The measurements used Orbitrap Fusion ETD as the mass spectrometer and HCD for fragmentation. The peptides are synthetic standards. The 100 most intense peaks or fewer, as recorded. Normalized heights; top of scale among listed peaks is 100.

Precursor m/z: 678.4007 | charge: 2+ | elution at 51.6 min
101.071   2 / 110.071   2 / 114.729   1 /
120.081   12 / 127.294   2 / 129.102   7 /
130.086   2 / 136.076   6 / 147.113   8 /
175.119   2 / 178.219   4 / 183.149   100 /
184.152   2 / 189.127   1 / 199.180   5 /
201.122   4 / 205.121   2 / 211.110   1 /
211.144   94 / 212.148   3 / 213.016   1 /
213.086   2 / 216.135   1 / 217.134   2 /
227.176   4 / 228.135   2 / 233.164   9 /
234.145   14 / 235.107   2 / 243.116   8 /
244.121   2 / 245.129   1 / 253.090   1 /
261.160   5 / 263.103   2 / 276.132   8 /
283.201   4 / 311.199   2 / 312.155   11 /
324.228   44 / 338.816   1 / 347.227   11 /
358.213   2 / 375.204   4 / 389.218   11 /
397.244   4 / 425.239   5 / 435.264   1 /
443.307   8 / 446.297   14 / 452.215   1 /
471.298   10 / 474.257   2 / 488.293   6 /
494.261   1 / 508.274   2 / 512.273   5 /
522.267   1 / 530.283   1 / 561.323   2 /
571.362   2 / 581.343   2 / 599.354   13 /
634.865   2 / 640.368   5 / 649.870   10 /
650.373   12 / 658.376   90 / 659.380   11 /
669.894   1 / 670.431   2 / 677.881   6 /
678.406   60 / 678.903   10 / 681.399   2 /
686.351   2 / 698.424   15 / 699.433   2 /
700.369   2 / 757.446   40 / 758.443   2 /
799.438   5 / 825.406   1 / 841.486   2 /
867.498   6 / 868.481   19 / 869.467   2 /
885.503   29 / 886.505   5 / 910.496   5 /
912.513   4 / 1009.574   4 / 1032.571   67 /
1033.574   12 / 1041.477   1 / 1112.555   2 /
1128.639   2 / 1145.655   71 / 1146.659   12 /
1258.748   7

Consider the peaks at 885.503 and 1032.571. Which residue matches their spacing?
The step is 147.068; phenylalanine (F) has residue mass 147.068 and matches it.

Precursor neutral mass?
Using (m/z − 1.00728) × 2, the mass is 1354.787 Da.

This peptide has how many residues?
12 amino acid residues.

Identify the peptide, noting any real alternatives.
PILFQVPDVLSK
Posterior probability: 99%
Alternatives: nothing close

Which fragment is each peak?
147.113 = y1, 234.145 = y2, 347.227 = y3, 446.297 = y4, 561.323 = y5, 658.376 = y6, 757.446 = y7, 885.503 = y8, 1032.571 = y9, 1145.655 = y10, 1258.748 = y11, 211.144 = b2, 324.228 = b3, 471.298 = b4, 599.354 = b5, 698.424 = b6, 910.496 = b8, 1009.574 = b9, 129.102 = y1-H2O, 130.086 = y1-NH3, 216.135 = y2-H2O, 640.368 = y6-H2O, 867.498 = y8-H2O, 868.481 = y8-NH3, 508.274 = y9-NH3++, 1128.639 = y10-NH3, 581.343 = b5-H2O, 681.399 = b6-NH3, 183.149 = a2, 443.307 = a4, 571.362 = a5, 670.431 = a6, 678.406 = prec++, 199.180 = internal-IL-CO, 201.122 = internal-LS, 213.086 = internal-PD, 227.176 = internal-IL, 228.135 = internal-QV, 233.164 = internal-LF-CO, 261.160 = internal-LF, 276.132 = internal-FQ, 312.155 = internal-VPD, 375.204 = internal-FQV, 389.218 = internal-LFQ, 425.239 = internal-PDVL, 488.293 = internal-LFQV, 512.273 = internal-PDVLS, 101.071 = immonium Q, 120.081 = immonium F, 184.152 = a2 13C, 212.148 = b2 13C, 659.380 = y6 13C, 678.903 = prec++ 13C, 699.433 = b6 13C, 758.443 = y7 13C, 886.505 = y8 13C, 1033.574 = y9 13C, 1146.659 = y10 13C

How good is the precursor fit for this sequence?
Calculated m/z: 678.4003; error: +0.6 ppm.

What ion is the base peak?
It is a2 at m/z 183.149: the first 2 residues (PI), charge 1+, minus CO.